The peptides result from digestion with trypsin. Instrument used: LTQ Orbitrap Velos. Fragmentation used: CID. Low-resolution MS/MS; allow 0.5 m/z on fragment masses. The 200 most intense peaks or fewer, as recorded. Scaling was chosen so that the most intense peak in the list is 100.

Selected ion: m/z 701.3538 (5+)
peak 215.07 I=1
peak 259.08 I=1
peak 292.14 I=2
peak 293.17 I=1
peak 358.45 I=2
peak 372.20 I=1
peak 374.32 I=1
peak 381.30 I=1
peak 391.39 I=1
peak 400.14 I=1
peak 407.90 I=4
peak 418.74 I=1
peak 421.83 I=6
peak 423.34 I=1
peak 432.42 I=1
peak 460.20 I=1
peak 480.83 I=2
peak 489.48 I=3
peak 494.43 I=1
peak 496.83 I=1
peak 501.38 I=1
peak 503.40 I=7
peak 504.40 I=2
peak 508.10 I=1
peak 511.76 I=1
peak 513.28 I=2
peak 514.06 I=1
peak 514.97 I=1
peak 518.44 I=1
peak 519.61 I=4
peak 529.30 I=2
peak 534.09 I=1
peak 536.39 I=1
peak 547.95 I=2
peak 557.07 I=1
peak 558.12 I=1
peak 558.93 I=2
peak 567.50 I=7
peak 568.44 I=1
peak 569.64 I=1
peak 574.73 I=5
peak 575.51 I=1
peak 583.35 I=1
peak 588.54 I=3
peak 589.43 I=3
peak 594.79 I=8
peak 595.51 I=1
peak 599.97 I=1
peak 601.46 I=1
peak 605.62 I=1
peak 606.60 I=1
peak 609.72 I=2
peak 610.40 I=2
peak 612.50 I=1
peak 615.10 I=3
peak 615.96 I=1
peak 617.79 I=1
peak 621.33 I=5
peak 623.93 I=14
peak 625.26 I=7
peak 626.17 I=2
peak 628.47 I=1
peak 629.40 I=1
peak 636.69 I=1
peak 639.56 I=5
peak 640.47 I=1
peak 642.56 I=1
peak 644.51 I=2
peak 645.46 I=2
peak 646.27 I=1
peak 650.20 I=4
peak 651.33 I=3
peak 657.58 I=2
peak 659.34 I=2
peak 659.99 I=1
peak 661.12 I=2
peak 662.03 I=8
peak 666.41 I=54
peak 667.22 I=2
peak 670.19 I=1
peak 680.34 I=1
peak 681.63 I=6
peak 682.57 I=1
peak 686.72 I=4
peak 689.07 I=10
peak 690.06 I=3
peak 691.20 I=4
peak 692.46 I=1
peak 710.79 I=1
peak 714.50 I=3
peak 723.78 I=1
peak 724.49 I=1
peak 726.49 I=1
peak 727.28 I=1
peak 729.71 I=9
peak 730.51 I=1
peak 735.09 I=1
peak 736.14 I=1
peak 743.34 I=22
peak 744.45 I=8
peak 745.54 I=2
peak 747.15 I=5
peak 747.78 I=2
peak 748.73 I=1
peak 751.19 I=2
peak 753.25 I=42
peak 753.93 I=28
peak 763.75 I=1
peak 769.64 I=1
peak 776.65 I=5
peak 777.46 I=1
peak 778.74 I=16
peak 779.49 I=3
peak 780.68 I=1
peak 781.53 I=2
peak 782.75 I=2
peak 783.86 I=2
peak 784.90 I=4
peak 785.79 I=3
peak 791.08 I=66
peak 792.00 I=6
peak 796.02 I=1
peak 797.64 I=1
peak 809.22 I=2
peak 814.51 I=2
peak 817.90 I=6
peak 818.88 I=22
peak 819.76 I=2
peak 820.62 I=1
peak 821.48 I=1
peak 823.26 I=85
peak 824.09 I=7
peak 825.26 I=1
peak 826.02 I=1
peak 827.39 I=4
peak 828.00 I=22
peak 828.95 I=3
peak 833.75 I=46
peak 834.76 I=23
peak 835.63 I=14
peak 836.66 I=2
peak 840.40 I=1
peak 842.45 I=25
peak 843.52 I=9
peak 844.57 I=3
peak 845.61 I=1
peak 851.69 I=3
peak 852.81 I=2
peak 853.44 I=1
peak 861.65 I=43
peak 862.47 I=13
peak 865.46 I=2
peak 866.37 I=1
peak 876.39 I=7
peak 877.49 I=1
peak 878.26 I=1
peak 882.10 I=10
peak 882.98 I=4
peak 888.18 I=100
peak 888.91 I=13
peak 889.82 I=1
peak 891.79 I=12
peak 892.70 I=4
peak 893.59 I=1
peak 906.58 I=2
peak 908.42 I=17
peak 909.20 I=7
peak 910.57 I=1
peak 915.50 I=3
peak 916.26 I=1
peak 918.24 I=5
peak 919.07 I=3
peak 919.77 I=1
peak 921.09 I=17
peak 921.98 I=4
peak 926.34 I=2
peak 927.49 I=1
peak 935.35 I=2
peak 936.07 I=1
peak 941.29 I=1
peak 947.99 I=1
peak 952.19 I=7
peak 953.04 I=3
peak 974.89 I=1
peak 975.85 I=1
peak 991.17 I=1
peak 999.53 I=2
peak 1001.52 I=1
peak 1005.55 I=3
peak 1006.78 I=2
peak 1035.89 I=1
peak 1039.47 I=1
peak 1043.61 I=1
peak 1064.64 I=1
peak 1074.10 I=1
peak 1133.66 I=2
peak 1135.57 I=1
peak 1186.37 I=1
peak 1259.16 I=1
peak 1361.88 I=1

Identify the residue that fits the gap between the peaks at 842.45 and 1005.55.
For a gap of 163.10, the match is tyrosine (Y), with residue mass 163.06.

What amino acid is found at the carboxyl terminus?
Lysine, written K.

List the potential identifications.
TLGKEDVVYQLATHILSEEVTHEEMFENLK - 99%

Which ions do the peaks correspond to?
689.07 is y11²⁺, 861.65 is y14²⁺, 729.71 is y18³⁺, 753.25 is y19³⁺, 791.08 is y20³⁺, 833.75 is y21³⁺, 888.18 is y22³⁺, 921.09 is y23³⁺, 743.34 is b7, 842.45 is b8, 1005.55 is b9, 778.74 is b14²⁺, 891.79 is b16²⁺, 594.79 is b16³⁺, 908.42 is b24³⁺, 623.93 is b11²⁺ or b17³⁺, 744.45 is b7 M+1, 843.52 is b8 M+1